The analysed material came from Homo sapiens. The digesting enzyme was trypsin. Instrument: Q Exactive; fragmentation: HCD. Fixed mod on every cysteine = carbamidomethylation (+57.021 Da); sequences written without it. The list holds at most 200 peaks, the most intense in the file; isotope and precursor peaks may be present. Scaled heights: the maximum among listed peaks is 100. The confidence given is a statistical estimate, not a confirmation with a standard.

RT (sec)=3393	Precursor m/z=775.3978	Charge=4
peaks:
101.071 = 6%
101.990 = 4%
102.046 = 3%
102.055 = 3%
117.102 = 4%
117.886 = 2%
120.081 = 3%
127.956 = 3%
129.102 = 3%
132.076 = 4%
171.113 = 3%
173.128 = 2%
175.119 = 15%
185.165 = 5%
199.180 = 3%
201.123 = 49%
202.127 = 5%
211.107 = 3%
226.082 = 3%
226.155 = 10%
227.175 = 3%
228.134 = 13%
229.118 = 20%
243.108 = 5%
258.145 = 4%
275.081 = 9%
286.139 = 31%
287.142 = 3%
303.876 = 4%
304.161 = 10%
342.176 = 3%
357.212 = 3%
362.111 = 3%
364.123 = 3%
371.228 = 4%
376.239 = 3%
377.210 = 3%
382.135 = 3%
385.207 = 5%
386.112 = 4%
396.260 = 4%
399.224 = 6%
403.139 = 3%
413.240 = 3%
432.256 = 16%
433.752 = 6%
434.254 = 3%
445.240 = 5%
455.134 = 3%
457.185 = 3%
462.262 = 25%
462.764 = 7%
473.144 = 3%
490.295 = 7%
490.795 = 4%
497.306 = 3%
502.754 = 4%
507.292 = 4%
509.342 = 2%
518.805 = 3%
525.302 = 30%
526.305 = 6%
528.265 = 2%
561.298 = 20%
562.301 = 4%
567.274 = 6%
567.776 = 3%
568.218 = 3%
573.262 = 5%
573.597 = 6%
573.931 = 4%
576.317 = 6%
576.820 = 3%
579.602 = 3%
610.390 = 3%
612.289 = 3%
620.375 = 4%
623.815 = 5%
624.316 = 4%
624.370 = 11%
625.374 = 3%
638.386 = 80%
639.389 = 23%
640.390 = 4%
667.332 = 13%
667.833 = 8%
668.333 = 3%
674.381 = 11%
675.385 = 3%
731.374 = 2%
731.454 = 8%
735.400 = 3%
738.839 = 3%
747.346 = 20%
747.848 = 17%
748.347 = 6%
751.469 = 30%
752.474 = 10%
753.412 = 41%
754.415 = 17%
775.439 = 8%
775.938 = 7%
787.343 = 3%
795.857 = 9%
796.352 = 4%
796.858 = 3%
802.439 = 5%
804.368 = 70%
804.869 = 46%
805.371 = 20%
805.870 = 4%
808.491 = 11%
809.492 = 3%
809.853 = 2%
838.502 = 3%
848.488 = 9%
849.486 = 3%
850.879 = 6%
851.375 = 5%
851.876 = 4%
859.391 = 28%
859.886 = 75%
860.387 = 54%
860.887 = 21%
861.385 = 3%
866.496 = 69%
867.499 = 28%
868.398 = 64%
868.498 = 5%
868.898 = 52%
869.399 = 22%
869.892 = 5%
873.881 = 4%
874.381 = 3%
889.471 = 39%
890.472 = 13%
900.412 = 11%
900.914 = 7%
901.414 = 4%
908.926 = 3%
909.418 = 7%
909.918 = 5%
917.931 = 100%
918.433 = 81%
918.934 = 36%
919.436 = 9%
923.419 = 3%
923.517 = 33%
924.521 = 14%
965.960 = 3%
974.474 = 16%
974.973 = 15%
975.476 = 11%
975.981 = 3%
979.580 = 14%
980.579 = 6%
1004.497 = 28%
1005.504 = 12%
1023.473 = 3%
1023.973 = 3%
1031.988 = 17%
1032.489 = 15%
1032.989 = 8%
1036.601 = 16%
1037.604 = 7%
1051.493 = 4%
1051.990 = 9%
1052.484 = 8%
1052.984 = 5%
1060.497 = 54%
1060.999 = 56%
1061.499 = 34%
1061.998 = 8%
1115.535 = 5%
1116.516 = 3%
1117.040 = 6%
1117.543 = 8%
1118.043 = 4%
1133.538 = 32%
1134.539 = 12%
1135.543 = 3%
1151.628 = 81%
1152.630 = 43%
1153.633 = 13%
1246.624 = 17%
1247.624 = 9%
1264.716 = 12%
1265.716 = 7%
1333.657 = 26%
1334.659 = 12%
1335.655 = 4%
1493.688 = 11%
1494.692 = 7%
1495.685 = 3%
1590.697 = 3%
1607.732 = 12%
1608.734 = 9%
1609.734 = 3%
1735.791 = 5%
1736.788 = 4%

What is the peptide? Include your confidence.
DLPKAVELLGDIVQNCSLEDSQIEKER
Probability: 0.99

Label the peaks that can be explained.
101.071 is immonium Q, 102.055 is immonium E, 171.113 is internal-AV, 175.119 is y1, 199.180 is internal-LL-CO, 201.123 is a2, 202.127 is a2 isotope, 211.107 is b2-H2O, 226.155 is internal-PK, 227.175 is internal-LL, 228.134 is internal-VQ, 229.118 is b2, 243.108 is internal-QN, 258.145 is internal-EK, 275.081 is internal-NC, 286.139 is internal-LGD, 287.142 is internal-LGD isotope, 304.161 is y2, 342.176 is internal-VQN, 362.111 is internal-NCS, 371.228 is internal-IEK, 377.210 is b7²⁺, 385.207 is internal-GDIV, 396.260 is internal-PKAV, 399.224 is internal-LLGD, 403.139 is internal-QNC, 413.240 is internal-AVEL, 432.256 is y3, 433.752 is b8²⁺, 434.254 is b8²⁺ isotope, 445.240 is y7²⁺, 490.295 is b9²⁺, 490.795 is b9²⁺ isotope, 497.306 is a5, 502.754 is y8²⁺, 507.292 is b5-H2O, 518.805 is b10²⁺, 525.302 is b5, 526.305 is b5 isotope, 561.298 is y4, 562.301 is y4 isotope, 567.274 is y9²⁺, 567.776 is y9²⁺ isotope, 576.317 is b11²⁺, 576.820 is b11²⁺ isotope, 612.289 is y15³⁺, 623.815 is y10²⁺, 624.316 is y10²⁺ isotope, 624.370 is b6, 625.374 is b6 isotope, 638.386 is internal-PKAVEL, 639.389 is internal-PKAVEL isotope, 640.390 is internal-PKAVEL 2nd isotope, 667.332 is y11²⁺, 667.833 is y11²⁺ isotope, 668.333 is y11²⁺ 2nd isotope, 674.381 is y5, 675.385 is y5 isotope, 735.400 is b7-H2O, 738.839 is y12-NH3²⁺, 747.346 is y12²⁺, 747.848 is y12²⁺ isotope, 748.347 is y12²⁺ 2nd isotope, 753.412 is b7, 754.415 is b7 isotope, 795.857 is y13-NH3²⁺, 796.352 is y13-NH3²⁺ isotope, 796.858 is y13-NH3²⁺ 2nd isotope, 802.439 is y6, 804.368 is y13²⁺, 804.869 is y13²⁺ isotope, 805.371 is y13²⁺ 2nd isotope, 805.870 is y13²⁺ 3rd isotope, 838.502 is a8, 848.488 is b8-H2O, 849.486 is b8-H2O isotope, 859.391 is y14-H2O²⁺, 859.886 is y14-NH3²⁺, 860.387 is y14-NH3²⁺ isotope, 860.887 is y14-NH3²⁺ 2nd isotope, 861.385 is y14-NH3²⁺ 3rd isotope, 866.496 is b8, 867.499 is b8 isotope, 868.398 is y14²⁺, 868.498 is b8 2nd isotope, 868.898 is y14²⁺ isotope, 869.399 is y14²⁺ 2nd isotope, 889.471 is y7, 890.472 is y7 isotope, 908.926 is y15-H2O²⁺, 909.418 is y15-NH3²⁺, 909.918 is y15-NH3²⁺ isotope, 917.931 is y15²⁺, 918.433 is y15²⁺ isotope, 918.934 is y15²⁺ 2nd isotope, 919.436 is y15²⁺ 3rd isotope, 965.960 is y16-NH3²⁺, 974.474 is y16²⁺, 974.973 is y16²⁺ isotope, 975.476 is y16²⁺ 2nd isotope, 975.981 is y16²⁺ 3rd isotope, 979.580 is b9, 980.579 is b9 isotope, 1004.497 is y8, 1005.504 is y8 isotope, 1023.473 is y17-NH3²⁺, 1023.973 is y17-NH3²⁺ isotope, 1031.988 is y17²⁺, 1032.489 is y17²⁺ isotope, 1032.989 is y17²⁺ 2nd isotope, 1036.601 is b10, 1037.604 is b10 isotope, 1051.493 is y18-H2O²⁺, 1051.990 is y18-NH3²⁺, 1052.484 is y18-NH3²⁺ isotope, 1052.984 is y18-NH3²⁺ 2nd isotope, 1060.497 is y18²⁺, 1060.999 is y18²⁺ isotope, 1061.499 is y18²⁺ 2nd isotope, 1061.998 is y18²⁺ 3rd isotope, 1115.535 is y9-H2O, 1116.516 is y9-NH3, 1117.040 is y19²⁺, 1117.543 is y19²⁺ isotope, 1118.043 is y19²⁺ 2nd isotope, 1133.538 is y9, 1134.539 is y9 isotope, 1135.543 is y9 2nd isotope, 1151.628 is b11, 1152.630 is b11 isotope, 1153.633 is b11 2nd isotope, 1246.624 is y10, 1247.624 is y10 isotope, 1264.716 is b12, 1265.716 is b12 isotope, 1333.657 is y11, 1334.659 is y11 isotope, 1335.655 is y11 2nd isotope, 1493.688 is y12, 1494.692 is y12 isotope, 1495.685 is y12 2nd isotope, 1590.697 is y13-NH3, 1607.732 is y13, 1608.734 is y13 isotope, 1609.734 is y13 2nd isotope, 1735.791 is y14, 1736.788 is y14 isotope

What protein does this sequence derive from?
Cytochrome b-c1 complex subunit 1, mitochondrial (UQCRC1, P31930), residues 139 to 165.

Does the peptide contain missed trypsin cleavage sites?
2; cleavage was missed after K4 and K25.

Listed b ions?
b2, b5, b6, b7, b8, b9, b10, b11 and b12.